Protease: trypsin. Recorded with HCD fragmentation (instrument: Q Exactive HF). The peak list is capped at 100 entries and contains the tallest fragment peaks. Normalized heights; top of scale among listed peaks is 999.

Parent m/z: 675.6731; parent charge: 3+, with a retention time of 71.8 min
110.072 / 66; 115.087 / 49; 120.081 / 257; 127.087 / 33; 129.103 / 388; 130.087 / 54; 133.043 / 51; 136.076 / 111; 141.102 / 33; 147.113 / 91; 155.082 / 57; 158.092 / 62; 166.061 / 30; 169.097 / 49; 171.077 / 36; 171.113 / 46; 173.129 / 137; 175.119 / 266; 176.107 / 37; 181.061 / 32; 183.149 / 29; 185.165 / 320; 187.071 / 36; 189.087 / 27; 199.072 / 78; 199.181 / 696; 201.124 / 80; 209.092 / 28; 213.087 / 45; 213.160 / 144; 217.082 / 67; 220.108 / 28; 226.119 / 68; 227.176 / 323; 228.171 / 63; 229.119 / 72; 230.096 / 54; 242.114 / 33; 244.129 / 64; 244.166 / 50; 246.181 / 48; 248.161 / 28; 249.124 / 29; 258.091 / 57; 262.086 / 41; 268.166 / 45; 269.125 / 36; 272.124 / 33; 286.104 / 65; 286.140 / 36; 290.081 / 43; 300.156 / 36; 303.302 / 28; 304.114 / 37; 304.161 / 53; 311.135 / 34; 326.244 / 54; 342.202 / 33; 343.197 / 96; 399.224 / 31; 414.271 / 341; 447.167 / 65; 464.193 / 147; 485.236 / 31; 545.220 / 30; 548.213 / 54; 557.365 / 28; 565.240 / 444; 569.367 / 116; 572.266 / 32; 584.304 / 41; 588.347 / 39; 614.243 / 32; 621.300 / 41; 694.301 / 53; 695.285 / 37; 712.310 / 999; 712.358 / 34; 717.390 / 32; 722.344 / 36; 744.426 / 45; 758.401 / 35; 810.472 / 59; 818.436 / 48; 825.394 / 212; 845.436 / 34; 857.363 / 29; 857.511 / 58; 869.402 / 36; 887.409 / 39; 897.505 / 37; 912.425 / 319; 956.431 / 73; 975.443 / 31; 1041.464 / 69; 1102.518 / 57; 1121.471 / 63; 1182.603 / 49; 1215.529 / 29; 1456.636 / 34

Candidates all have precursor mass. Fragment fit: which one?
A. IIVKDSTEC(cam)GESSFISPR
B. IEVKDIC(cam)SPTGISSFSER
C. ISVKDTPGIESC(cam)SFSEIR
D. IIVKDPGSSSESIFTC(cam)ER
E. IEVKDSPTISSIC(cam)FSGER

Answer: D
Matched b and y ions stand at 5 for A, 4 for B, 3 for C, 15 for D and 3 for E.

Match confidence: high
Fragment annotation:
mz,ion
120.08,immonium F
127.09,PG-CO internal
133.04,immonium C(cam)
155.08,PG internal
158.09,y_1-NH3
173.13,SI-CO internal
175.12,y_1
185.17,IV-CO internal
189.09,SE-CO internal
199.07,SE-H2O internal
199.18,a_2
201.12,SI internal
213.09,DP internal
213.16,IV internal
217.08,SE internal
227.18,b_2
228.17,VK internal
242.11,PGS internal
244.13,KD internal
249.12,FT internal
262.09,TC(cam) internal
286.10,SSE-H2O internal
290.08,C(cam)E internal
304.11,SSE internal
304.16,y_2
326.24,b_3
343.20,VKD internal
447.17,y_3-NH3
464.19,y_3
545.22,PGSSSE internal
548.21,y_4-NH3
565.24,y_4
569.37,b_5
694.30,y_5-H2O
695.29,y_5-NH3
712.31,y_5
810.47,b_8
825.39,y_6
897.51,b_9
912.43,y_7
1041.46,y_8
1182.60,b_12-H2O
1215.53,y_10
1456.64,y_13